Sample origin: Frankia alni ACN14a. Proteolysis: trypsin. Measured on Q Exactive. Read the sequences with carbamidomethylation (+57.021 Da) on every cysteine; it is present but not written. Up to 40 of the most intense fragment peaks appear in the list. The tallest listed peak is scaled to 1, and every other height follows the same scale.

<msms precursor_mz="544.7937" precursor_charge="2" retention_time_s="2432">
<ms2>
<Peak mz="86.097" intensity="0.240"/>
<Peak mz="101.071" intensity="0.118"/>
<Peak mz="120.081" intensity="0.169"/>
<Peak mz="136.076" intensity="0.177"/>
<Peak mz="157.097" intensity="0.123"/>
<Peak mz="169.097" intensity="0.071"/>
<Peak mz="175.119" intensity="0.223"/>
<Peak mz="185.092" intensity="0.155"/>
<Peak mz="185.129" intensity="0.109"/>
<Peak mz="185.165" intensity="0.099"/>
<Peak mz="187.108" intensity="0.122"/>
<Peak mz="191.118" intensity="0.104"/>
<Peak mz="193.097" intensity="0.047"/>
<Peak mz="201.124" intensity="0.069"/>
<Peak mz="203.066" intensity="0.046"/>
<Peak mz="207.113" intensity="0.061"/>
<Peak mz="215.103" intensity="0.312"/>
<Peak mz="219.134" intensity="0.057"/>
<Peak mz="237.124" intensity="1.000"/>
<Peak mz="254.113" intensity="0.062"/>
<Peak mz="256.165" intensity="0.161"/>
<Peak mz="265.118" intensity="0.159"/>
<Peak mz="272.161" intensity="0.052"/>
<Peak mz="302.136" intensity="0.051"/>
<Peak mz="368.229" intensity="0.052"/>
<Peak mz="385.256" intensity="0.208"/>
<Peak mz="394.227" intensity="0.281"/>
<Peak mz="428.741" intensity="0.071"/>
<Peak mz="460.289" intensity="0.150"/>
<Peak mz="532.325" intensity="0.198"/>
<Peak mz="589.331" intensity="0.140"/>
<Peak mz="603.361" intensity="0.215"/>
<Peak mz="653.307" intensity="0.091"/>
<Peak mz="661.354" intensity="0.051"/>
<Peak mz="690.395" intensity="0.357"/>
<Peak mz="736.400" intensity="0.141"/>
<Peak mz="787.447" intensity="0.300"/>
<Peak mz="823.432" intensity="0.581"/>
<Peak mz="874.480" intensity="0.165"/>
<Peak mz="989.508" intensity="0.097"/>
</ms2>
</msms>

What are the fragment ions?
86.097 -> immonium L/I, 120.081 -> immonium F, 157.097 -> internal SP-CO, 175.119 -> y1, 185.092 -> internal SP, 187.108 -> a2, 203.066 -> internal DS, 215.103 -> b2, 302.136 -> b3, 368.229 -> y3-NH3, 385.256 -> y3, 394.227 -> y7²⁺, 428.741 -> y8-H2O²⁺, 532.325 -> y4, 603.361 -> y5, 690.395 -> y6, 787.447 -> y7, 874.480 -> y8, 989.508 -> y9

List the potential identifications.
1. VDSPSAFPLR (90%)
Likely co-fragmented peptide: TYSFEAITR/2 at m/z 544.27, with 265.118 -> b2, 460.289 -> y4, 589.331 -> y5, 736.400 -> y6, 823.432 -> y7